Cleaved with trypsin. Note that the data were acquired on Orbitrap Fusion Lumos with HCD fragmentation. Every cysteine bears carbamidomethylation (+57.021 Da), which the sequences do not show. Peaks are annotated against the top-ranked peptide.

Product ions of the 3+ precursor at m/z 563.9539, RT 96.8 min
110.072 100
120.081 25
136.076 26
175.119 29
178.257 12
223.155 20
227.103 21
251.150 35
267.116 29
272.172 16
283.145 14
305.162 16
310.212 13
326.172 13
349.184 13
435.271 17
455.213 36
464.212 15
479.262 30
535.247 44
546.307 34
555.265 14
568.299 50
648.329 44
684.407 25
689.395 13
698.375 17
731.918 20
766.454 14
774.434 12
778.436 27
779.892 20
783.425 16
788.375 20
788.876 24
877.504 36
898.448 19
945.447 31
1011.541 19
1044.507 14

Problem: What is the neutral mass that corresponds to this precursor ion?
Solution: 1688.840 Da, where the mass equals 3 times (m/z − 1.00728).

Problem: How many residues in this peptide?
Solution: Length: 14 residues.

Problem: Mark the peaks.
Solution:
Imm-H	110.072
y1	175.119
a2	267.116
Imm-Y	136.076
Imm-F	120.081
y13(2+)	779.892
y8	1011.541
y7	898.448
y12(2+)	698.375
y2	272.172
y6	783.425

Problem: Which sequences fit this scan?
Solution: MYGDLVIDHFLNPR
Posterior probability: 0.99
Probable co-eluting peptide: EFLHEAFAVLADSSR, charge 3, m/z 564.62; its peaks: y3 349.184, y4 464.212, y5 535.247, y6 648.329, b8 945.447, b9 1044.507